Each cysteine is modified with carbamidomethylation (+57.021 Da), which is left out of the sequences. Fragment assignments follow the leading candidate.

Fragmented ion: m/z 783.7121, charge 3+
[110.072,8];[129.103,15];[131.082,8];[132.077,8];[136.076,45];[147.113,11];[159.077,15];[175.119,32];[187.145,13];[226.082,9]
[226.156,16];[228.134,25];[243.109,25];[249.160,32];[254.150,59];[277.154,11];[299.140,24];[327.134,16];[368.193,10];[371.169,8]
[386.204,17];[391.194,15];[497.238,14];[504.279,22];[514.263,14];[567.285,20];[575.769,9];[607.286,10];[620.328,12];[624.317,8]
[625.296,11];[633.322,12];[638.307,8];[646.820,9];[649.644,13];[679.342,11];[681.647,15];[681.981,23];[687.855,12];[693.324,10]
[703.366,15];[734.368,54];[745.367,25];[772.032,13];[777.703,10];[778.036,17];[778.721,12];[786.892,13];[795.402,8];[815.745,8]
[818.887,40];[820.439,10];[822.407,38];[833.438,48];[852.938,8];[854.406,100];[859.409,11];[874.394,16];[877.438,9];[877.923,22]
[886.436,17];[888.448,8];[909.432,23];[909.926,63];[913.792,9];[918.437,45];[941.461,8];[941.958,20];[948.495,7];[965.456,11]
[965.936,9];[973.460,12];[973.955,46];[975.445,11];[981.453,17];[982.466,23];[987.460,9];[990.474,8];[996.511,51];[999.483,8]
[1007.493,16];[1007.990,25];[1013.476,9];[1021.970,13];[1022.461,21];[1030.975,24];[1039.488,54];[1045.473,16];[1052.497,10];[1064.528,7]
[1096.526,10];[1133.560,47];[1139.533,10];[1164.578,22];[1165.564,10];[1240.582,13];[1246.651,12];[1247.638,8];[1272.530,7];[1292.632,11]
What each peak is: 110.072 (immonium H); 131.082 (a2); 136.076 (immonium Y); 159.077 (b2); 175.119 (y1); 228.134 (int IN); 243.109 (int NQ); 254.150 (b3-H2O); 368.193 (b4-H2O); 371.169 (int NQQ); 386.204 (b4); 391.194 (y3); 497.238 (b5-NH3); 504.279 (y4); 514.263 (b5); 567.285 (y9^2); 624.317 (b6-H2O); 625.296 (b6-NH3); 633.322 (y5); 679.342 (y11-NH3^2); 687.855 (y11^2); 693.324 (y17^3); 734.368 (y6); 745.367 (y12^2); 777.703 (precursor-H2O^3); 778.036 (precursor-NH3^3); 786.892 (y13-CH4SO^2); 818.887 (y13^2); 822.407 (y14-CH4SO^2); 833.438 (y7); 854.406 (y14^2); 886.436 (y15-CH4SO^2); 909.432 (y15-H2O^2); 909.926 (y15-NH3^2); 918.437 (y15^2); 973.460 (y16-H2O^2); 973.955 (y16-NH3^2); 982.466 (y16^2); 996.511 (y8); 1007.493 (y17-CH4SO^2); 1007.990 (y17-CH4SO^2+i); 1030.975 (y17-NH3^2); 1039.488 (y17^2); 1133.560 (y9); 1246.651 (y10)
Candidate: GTINQQAM[Oxidation]DQLHYVTELTDR, probability 99%
Modifications: oxidation on M8
Molecular formula: C98H157N29O36S
Calculated mass: 2348.1067 Da
Precursor mass error: +3.3 ppm
Explained intensity: 64%
Bond coverage: 17 of 19
Observed mass: 2348.114 Da

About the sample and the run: Sample from Homo sapiens. Ions fragmented via HCD.